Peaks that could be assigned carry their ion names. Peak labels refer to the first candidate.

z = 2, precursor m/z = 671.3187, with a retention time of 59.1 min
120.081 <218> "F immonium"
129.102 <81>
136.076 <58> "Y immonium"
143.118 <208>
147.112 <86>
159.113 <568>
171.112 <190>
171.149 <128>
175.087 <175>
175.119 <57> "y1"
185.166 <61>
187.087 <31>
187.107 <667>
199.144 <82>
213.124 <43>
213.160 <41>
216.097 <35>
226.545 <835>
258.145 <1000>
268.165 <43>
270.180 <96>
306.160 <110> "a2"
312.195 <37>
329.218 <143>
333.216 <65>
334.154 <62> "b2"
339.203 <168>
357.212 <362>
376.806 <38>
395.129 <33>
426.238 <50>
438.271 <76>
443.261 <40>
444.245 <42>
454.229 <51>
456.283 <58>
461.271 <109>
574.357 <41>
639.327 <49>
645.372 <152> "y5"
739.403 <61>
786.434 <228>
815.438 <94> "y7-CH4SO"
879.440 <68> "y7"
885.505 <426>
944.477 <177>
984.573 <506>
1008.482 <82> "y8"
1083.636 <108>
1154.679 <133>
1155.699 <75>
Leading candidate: FWESM[Oxidation]PIYPR
Probability: 90%
PTMs: oxidation on M5
Chemical formula: C64H88N14O16S
Error: +0.4 ppm
Cleavages seen: 4 of 9
From protein: phosphatidylserine decarboxylase (FOMPIDRAFT_140862, S8F1Y4)
Position in protein: 39-48
Order not fixed by the main ion series: F1-W2, S4-M5, P6-P9
Likely interfering peptide: SVAVVVDPIQSVK (2+), giving y1 at 147.112; b2 at 187.107; b3 at 258.145; y3 at 333.216; b4 at 357.212; b5 at 456.283; y4 at 461.271; y5 at 574.357; y7 at 786.434; y8 at 885.505; y9 at 984.573; y10 at 1083.636; y11 at 1154.679

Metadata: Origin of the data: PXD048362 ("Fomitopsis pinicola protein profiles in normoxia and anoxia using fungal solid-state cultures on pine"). Origin (species): Fomitopsis pinicola. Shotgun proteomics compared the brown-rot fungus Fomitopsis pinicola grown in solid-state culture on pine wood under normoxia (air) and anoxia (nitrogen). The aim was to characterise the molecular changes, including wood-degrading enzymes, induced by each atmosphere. Digestion enzyme: trypsin. The instrument was Orbitrap Exploris 480.